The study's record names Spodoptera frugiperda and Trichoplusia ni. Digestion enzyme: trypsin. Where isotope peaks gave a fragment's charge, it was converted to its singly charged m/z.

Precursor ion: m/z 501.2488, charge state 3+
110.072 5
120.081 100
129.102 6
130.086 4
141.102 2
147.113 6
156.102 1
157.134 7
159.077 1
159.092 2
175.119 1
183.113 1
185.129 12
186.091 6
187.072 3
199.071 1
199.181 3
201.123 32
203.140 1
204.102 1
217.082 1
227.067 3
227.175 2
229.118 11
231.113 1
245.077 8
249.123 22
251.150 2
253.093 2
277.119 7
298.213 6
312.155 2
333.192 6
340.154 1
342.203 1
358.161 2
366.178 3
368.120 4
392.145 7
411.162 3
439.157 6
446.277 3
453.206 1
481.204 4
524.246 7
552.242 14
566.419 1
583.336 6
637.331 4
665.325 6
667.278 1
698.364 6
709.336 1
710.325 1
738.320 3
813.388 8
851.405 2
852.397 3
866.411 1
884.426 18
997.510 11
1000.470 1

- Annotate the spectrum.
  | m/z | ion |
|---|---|
| 110.072 | imm H |
| 120.081 | imm F |
| 129.102 | y1-H2O+ |
| 130.086 | y1-NH3+ |
| 147.113 | y1+ |
| 157.134 | int. LA-CO |
| 159.077 | int. AD-CO |
| 159.092 | imm W |
| 185.129 | int. LA |
| 187.072 | int. AD |
| 199.181 | int. IL-CO |
| 201.123 | int. DI-CO |
| 217.082 | int. ED-CO |
| 227.067 | int. ED-H2O |
| 227.175 | int. IL |
| 229.118 | int. DI |
| 245.077 | int. ED |
| 249.123 | a2+ |
| 251.150 | int. HL |
| 253.093 | int. DH |
| 277.119 | b2+ |
| 298.213 | int. ILA |
| 333.192 | y2+ |
| 342.203 | int. DIL |
| 358.161 | int. EDI |
| 366.178 | int. DHL |
| 368.120 | int. DDH |
| 392.145 | b3+ |
| 439.157 | int. ADDH |
| 446.277 | y3+ |
| 481.204 | int. DDHL |
| 583.336 | y4+ |
| 698.364 | y5+ |
| 813.388 | y6+ |
| 866.411 | y7-H2O+ |
| 884.426 | y7+ |
| 997.510 | y8+ |

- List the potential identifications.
  FEDILADDHLWK
Est. probability: 99%
Could also be: none in contention

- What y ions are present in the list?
  y1, y2, y3, y4, y5, y6, y7 and y8.

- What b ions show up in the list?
  b2 and b3.

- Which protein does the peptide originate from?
  SFRICE_010717 (SFRICE_010717, A0A2H1VAX2, Spodoptera frugiperda), residues 67 to 78; number of other genes with the same peptide: 1.